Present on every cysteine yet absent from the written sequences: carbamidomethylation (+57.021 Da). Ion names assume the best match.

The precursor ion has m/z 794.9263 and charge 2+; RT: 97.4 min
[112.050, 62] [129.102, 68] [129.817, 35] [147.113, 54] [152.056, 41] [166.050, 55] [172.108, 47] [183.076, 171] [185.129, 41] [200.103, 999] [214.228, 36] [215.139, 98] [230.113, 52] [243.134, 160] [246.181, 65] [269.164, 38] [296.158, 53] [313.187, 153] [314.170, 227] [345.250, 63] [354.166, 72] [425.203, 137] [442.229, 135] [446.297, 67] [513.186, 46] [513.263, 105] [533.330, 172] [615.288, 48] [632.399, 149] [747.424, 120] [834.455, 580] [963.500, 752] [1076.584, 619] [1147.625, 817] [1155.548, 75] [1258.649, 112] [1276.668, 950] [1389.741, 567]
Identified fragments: 129.102 y1-H2O; 147.113 y1; 172.108 a2; 183.076 b2-NH3; 185.129 int AL; 200.103 b2; 215.139 int IE-CO; 243.134 int IE; 246.181 y2; 296.158 b3-NH3; 313.187 b3; 314.170 int IEA; 345.250 y3; 425.203 b4-NH3; 442.229 b4; 446.297 y4; 513.263 b5; 533.330 y5; 632.399 y6; 747.424 y7; 834.455 y8; 963.500 y9; 1076.584 y10; 1147.625 y11; 1258.649 y12-H2O; 1276.668 y12; 1389.741 y13
Candidate: AQIEALESDVSTVVK
Certainty: 99%
Modifications: none; Elemental formula: C68H117N17O26; Calculated monoisotopic mass: 1587.8356 Da; Share of listed intensity explained: 93%; Backbone bonds with an ion: 13 of 14; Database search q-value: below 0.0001; Protein match: AAA domain-containing protein (STM14_1428, A0A0F6B088); Organism: Salmonella typhimurium; Measured neutral mass: 1587.838 Da; Residues whose order the peaks leave open: A1-Q2

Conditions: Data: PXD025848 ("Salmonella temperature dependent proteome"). Sample source (organism): Salmonella enterica subsp. enterica serovar Typhimurium str. 14028S. The study examines how Salmonella Typhimurium adapts its proteome to growth outside the host, combining nutrient-rich (LB) or minimal (PCN) medium with growth temperatures from 8 °C to 37 °C. Whole-cell lysates of wild-type cultures at late-log phase were analysed by label-free quantification, with three biological replicates per condition. Each lower temperature was compared with 37 °C in the same medium. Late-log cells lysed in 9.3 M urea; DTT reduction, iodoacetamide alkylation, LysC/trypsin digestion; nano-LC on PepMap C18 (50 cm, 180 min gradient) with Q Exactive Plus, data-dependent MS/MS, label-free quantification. The sample: strain: 14028s (NCTC 12023); genotype: wild type; material: whole cell lysate; treatment: growth temperature 20 °C; medium: LB medium. The proteins underwent trypsin digestion.